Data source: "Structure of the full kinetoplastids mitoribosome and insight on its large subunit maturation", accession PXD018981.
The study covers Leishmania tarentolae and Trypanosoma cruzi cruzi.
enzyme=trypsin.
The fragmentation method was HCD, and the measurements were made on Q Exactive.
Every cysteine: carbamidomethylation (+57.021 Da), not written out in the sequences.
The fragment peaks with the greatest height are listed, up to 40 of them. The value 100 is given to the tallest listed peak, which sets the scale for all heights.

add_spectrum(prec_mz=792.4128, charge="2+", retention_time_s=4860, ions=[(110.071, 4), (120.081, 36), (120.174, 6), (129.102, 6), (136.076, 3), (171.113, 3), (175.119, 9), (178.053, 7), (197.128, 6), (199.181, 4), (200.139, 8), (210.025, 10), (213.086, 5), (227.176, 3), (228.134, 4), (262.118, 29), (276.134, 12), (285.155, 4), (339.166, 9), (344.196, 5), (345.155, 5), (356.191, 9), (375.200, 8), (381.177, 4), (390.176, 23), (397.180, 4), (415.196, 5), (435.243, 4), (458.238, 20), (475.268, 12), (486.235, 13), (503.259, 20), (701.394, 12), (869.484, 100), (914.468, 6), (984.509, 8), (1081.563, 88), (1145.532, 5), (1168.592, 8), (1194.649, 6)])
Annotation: y1 +R (175.119) | y3 +AE (375.200) | y6 +PTK (701.394) | y8 +PA (869.484) | y8++ (435.243) | y9 +D (984.509) | y10 +P (1081.563) | y11 +L (1194.649) | b3 +GAF (276.134) | b4 +N (390.176) | b5 +L (503.259) | b5-NH3 (486.235) | a5 (475.268) | int(KA) (200.139) | int(PD) (213.086) | int(NL) (228.134) | int(FN) (262.118) | int(PDPA) (381.177) | imm F (120.081)
Best hit: GAFNLPDPAPTKAER
Assignment confidence: very high, 99%
Lower-ranked matches: nothing close
Mods: none; Formula: C70H110N20O22; Theoretical neutral mass: 1582.8104 Da; Mass error: +0.4 ppm; Intensity explained: 75%; Cleavages seen: 8 of 14; From protein: Uncharacterized protein (LtaPh_3510000, A0A640KYG1); Taxon: Leishmania tarentolae; Precursor neutral mass: 1582.811 Da